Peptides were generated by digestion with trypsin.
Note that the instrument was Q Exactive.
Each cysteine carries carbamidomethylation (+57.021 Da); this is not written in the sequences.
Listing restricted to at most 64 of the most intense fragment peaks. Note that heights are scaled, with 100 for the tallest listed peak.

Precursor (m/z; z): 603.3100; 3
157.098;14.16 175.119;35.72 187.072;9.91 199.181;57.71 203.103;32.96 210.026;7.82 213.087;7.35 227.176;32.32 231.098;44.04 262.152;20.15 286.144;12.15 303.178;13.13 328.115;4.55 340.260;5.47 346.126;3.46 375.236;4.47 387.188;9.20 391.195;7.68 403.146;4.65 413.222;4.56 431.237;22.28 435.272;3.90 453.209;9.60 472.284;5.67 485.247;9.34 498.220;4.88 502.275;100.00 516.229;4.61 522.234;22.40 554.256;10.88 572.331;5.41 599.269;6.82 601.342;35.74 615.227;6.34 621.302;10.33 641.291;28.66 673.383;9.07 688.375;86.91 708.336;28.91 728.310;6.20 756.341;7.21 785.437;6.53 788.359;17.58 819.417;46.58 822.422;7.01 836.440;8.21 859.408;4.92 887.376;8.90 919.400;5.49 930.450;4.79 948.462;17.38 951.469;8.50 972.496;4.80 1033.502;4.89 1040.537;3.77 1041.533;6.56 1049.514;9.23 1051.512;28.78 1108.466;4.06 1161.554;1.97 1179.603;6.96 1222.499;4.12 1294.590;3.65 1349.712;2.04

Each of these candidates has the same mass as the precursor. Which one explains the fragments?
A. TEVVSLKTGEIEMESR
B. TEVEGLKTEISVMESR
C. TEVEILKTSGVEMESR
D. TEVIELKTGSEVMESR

B = TEVEGLKTEISVMESR.

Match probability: 99%
Interpreted peaks:
y1 175.12
a2 203.10
b2-H2O 213.09
b2 231.10
y2 262.15
y3 391.20
b9-H2O++ 485.25
b5-H2O 498.22
b5 516.23
y4 522.23
y5 621.30
y6 708.34
y9-H2O 1033.50
y9 1051.51
y10 1179.60
y12 1349.71